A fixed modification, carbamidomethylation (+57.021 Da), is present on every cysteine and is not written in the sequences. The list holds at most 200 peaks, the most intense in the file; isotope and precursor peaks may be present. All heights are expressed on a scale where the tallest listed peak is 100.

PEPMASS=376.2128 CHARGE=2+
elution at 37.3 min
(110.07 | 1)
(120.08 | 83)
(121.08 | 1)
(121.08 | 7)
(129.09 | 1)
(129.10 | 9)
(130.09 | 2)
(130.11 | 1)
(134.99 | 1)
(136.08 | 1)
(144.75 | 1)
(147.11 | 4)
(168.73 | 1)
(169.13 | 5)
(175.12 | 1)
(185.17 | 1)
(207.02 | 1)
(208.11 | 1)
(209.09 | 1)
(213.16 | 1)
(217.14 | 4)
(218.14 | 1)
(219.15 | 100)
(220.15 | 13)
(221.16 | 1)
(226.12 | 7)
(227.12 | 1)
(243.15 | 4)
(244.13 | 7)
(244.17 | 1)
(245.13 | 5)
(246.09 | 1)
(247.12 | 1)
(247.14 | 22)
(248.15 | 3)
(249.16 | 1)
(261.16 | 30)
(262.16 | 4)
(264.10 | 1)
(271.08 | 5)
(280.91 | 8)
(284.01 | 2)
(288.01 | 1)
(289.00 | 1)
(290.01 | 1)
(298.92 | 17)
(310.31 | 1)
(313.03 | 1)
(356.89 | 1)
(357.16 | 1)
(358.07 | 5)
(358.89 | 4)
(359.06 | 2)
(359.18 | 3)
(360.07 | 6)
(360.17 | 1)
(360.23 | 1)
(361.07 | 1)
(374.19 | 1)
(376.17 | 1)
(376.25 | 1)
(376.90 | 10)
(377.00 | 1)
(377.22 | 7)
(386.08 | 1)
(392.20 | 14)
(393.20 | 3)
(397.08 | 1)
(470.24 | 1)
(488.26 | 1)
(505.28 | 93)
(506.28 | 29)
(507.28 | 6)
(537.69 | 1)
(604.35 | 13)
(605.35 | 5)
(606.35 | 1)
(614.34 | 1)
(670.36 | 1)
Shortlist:
1. FVLMNK (prob. 0.99)
PTMs: none; Elemental formula: C35H58N8O8S; Precursor mass error: +1.6 ppm; Intensity explained: 82%; Cleavages seen: 5 of 5; Source protein: SPRY domain-containing protein 3 (SPRYD3, Q8NCJ5); Species: Homo sapiens; Precursor neutral mass: 750.411 Da
Labelled peaks:
120.08,immonium F
121.08,immonium F iso1
129.10,y1-H2O
130.09,y1-NH3
130.11,y1-H2O iso1
147.11,y1
185.17,internal VL-CO
213.16,internal VL
217.14,internal LM-CO
218.14,internal LM-CO iso1
219.15,a2
220.15,a2 iso1
221.16,a2 iso2
243.15,y2-H2O
244.13,y2-NH3
245.13,internal LM
246.09,internal MN
247.14,b2
248.15,b2 iso1
261.16,y2
262.16,y2 iso1
359.18,internal LMN
360.23,b3
374.19,y3-H2O
392.20,y3
393.20,y3 iso1
488.26,y4-NH3
505.28,y4
506.28,y4 iso1
507.28,y4 iso2
604.35,y5
605.35,y5 iso1
606.35,y5 iso2

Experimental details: Sample species: Homo sapiens. Digestion protease: trypsin. MS2 fragmentation method: HCD.